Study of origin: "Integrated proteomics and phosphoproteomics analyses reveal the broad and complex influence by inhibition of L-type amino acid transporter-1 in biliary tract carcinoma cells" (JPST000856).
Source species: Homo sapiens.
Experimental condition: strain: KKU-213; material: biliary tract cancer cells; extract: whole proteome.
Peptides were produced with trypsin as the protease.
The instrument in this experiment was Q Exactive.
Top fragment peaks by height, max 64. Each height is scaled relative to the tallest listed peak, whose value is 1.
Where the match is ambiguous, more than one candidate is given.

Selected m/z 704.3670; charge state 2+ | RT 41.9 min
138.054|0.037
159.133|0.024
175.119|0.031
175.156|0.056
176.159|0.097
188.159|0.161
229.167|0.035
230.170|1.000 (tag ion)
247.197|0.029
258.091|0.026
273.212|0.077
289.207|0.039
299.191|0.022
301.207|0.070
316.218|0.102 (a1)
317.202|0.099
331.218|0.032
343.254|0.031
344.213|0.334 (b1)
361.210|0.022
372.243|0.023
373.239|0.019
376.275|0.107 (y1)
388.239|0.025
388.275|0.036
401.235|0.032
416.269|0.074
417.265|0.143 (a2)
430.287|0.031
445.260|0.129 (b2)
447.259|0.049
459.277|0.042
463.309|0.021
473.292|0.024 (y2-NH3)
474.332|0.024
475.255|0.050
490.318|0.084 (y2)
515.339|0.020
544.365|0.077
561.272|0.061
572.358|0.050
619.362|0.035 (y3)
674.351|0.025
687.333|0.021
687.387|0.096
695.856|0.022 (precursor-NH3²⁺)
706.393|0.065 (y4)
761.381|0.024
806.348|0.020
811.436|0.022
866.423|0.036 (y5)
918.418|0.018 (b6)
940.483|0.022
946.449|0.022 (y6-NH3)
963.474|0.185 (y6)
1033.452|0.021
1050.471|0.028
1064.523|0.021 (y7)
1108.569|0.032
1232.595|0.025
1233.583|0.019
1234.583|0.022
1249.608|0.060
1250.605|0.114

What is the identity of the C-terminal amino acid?
K, that is, lysine.

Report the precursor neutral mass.
Result 1406.719 Da; calc: (m/z − 1.00728) × 2.

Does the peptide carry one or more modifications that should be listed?
Yes (a TMT 6/10/11-plex tag on the N-terminus, carbamidomethylation on C4 and a TMT 6/10/11-plex tag on K8).

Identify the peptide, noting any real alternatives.
[TMT6plex]-NTPC[Carbamidomethyl]SENK[TMT6plex], firm, 99%

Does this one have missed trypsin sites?
None were missed.

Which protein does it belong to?
ATP-dependent DNA/RNA helicase DHX36 (DHX36, Q9H2U1), residues 132 to 139.